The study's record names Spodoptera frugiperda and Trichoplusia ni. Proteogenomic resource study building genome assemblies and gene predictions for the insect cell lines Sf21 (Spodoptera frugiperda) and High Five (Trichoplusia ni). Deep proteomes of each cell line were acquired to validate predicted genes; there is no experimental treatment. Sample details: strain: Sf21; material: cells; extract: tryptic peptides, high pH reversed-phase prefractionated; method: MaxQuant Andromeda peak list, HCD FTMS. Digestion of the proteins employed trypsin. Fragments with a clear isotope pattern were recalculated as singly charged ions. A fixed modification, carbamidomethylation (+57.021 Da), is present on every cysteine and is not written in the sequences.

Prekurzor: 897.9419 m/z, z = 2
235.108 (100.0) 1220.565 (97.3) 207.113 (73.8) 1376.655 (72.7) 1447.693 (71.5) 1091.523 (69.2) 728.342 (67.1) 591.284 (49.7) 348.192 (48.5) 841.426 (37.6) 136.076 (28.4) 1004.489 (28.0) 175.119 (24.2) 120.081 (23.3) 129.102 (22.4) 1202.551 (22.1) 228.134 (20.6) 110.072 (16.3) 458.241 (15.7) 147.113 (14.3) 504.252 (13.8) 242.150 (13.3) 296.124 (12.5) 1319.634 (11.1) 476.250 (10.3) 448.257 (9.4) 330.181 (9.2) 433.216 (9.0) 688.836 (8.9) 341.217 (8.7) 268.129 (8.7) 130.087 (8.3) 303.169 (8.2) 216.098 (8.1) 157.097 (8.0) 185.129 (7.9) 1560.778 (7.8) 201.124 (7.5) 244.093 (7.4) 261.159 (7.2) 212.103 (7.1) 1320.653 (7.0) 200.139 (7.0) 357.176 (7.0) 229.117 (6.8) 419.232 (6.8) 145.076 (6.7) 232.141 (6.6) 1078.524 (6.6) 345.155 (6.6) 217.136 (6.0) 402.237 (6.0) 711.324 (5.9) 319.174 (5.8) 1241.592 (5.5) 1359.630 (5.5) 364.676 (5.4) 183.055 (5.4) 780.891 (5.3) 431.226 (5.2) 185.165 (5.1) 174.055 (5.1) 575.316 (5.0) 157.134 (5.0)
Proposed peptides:
1) SFLAGVESYLHSANSGR (99%)
Modifications: none | Monoisotopic mass: 1793.8697 Da | Precursor error: -0.2 ppm | Matched intensity: 88% | Measured neutral mass: 1793.869 Da | Order taken from the database: S1-F2
Peak identities: 110.072 (immonium H); 120.081 (immonium F); 129.102 (GV-CO internal); 136.076 (immonium Y); 157.097 (GV internal); 157.134 (LA-CO internal); 175.119 (y1); 185.129 (LA internal); 201.124 (VE-CO internal); 207.113 (a2); 228.134 (AGV internal); 229.117 (VE internal); 232.141 (y2); 235.108 (b2); 242.150 (LAG internal); 261.159 (FL internal); 319.174 (y3); 330.181 (b3-H2O); 341.217 (LAGV internal); 348.192 (b3); 357.176 (AGVE internal); 419.232 (b4); 433.216 (y4); 448.257 (a5); 458.241 (b5-H2O); 476.250 (b5); 504.252 (y5); 575.316 (b6); 591.284 (y6); 688.836 (y13++); 711.324 (y7-NH3); 728.342 (y7); 780.891 (y15++); 841.426 (y8); 1004.489 (y9); 1091.523 (y10); 1202.551 (y11-H2O); 1220.565 (y11); 1319.634 (y12); 1359.630 (y13-NH3); 1376.655 (y13); 1447.693 (y14); 1560.778 (y15)